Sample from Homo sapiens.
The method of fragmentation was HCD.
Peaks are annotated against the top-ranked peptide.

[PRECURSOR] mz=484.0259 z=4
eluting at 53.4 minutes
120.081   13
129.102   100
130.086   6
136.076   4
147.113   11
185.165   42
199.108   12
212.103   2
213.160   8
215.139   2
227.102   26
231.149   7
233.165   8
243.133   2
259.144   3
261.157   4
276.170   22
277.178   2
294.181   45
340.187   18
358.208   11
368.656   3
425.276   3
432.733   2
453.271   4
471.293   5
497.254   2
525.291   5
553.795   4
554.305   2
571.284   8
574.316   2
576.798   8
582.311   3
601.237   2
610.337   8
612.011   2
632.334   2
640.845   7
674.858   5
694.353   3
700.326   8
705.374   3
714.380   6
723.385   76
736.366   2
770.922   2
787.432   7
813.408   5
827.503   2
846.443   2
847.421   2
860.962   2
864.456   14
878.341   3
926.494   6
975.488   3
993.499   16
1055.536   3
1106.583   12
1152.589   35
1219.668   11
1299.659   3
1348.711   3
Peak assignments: 147.113 y1+ | 294.181 y2+ | 694.353 y5+ | 864.456 y7+ | 432.733 y7++ | 993.499 y8+ | 497.254 y8++ | 1106.583 y9+ | 553.795 y9++ | 1219.668 y10+ | 610.337 y10++ | 1348.711 y11+ | 674.858 y11++ | 723.385 y12++ | 787.432 y13++ | 525.291 y13+++ | 860.962 y14++ | 574.316 y14+++ | 612.011 y15+++ | 213.160 b2+ | 827.503 b7+ | 129.102 y1-H2O+ | 130.086 y1-NH3+ | 276.170 y2-H2O+ | 846.443 y7-H2O+ | 975.488 y8-H2O+ | 714.380 y12-H2O++ | 471.293 b4-NH3+ | 185.165 a2+ | 199.108 int(PE-CO) | 215.139 int(EL-CO) | 227.102 int(PE) | 233.165 int(IF-CO) | 243.133 int(EL) | 261.157 int(IF) | 340.187 int(PEL) | 453.271 int(PELL) | 582.311 int(PELLE) | 120.081 imm. F
Plausible peptides:
- VIFKPELLEGIREDFK	99%
PTMs: none | Mass error: +1.3 ppm | Explained intensity: 79% | Source protein: Xaa-Arg dipeptidase (PM20D2, Q8IYS1) | Taxon: Homo sapiens | Stretches of unproven order: G10-I11, R12-D14